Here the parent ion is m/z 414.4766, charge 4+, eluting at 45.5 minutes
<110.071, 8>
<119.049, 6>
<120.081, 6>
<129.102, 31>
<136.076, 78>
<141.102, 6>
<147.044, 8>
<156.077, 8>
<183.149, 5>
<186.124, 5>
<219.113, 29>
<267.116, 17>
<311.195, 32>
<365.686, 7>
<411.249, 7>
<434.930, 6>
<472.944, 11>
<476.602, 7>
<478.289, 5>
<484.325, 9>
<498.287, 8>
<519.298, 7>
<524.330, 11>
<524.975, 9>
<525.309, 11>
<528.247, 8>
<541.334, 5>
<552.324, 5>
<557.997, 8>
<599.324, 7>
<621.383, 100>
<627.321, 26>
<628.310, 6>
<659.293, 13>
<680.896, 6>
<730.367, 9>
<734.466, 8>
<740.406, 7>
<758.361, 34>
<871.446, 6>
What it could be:
1. YMQDRGAVLPIRVH	probable
Molecular formula: C73H119N23O19S
Error: -0.0 ppm
Share of listed intensity explained: 47%
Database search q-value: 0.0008
Species: Homo sapiens
Observed mass: 1653.877 Da
Fragment annotation: 110.07 (imm(H)), 136.08 (imm(Y)), 156.08 (y1+), 267.12 (a2+), 311.20 (y5++), 411.25 (y3+), 524.33 (y4+), 621.38 (y5+), 680.90 (y12++), 734.47 (y6+)

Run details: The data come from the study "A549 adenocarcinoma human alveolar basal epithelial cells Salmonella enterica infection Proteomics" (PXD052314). Species in the dataset: Escherichia coli and Homo sapiens. Sample conditions: strain: A549; material: cells. Digestion enzyme: none used. Instrument: Orbitrap Exploris 480 (fragmentation by HCD).